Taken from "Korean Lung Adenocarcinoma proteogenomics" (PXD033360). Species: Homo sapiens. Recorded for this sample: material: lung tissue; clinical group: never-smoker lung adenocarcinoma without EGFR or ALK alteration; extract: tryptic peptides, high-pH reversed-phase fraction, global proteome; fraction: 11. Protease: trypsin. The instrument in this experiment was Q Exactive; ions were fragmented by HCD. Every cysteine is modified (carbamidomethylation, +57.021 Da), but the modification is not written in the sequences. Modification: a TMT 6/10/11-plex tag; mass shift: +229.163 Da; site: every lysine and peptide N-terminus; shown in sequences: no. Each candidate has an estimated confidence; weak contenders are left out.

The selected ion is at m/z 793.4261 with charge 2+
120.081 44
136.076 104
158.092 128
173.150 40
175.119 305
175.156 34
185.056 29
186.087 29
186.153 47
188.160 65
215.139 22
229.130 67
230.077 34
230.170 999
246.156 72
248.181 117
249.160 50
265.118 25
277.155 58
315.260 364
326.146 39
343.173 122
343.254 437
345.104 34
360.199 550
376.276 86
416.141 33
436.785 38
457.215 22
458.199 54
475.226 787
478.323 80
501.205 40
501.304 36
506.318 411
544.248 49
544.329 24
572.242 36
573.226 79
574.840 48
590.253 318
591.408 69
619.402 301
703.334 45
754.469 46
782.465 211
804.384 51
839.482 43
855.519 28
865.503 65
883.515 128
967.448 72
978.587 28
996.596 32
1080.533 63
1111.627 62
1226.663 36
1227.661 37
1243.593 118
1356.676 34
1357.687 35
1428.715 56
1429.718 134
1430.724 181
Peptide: IYLYTLN[Deamidated]DNAR
Match probability: 0.99
Alternative assignments: none close
Mods: deamidation on N7; Intensity explained: 84%; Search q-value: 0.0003; Species: Homo sapiens
Peak identities:
120.081 44 none
136.076 104 immonium Y
158.092 128 y1-17
173.150 40 none
175.119 305 y1
175.156 34 none
185.056 29 none
186.087 29 int. NA
186.153 47 none
188.160 65 none
215.139 22 int. TL
229.130 67 y2-17
230.077 34 int. DN
230.170 999 cleaved tag
246.156 72 y2
248.181 117 none
249.160 50 int. YL-28
265.118 25 int. YT
277.155 58 int. YL
315.260 364 a1
326.146 39 none
343.173 122 y3-17
343.254 437 b1
345.104 34 int. N[Deamidated]DN
360.199 550 y3
376.276 86 none
416.141 33 int. N[Deamidated]DNA
436.785 38 none
457.215 22 y4-18
458.199 54 y4-17
475.226 787 y4
478.323 80 a2
501.205 40 none
501.304 36 none
506.318 411 b2
544.248 49 none
544.329 24 none
572.242 36 y5-18
573.226 79 y5-17
574.840 48 none
590.253 318 y5
591.408 69 a3
619.402 301 b3
703.334 45 y6
754.469 46 a4
782.465 211 b4
804.384 51 y7
839.482 43 none
855.519 28 a5
865.503 65 b5-18
883.515 128 b5
967.448 72 y8
978.587 28 b6-18
996.596 32 b6
1080.533 63 y9
1111.627 62 b7
1226.663 36 none
1227.661 37 none
1243.593 118 y10
1356.676 34 none
1357.687 35 none
1428.715 56 none
1429.718 134 none
1430.724 181 none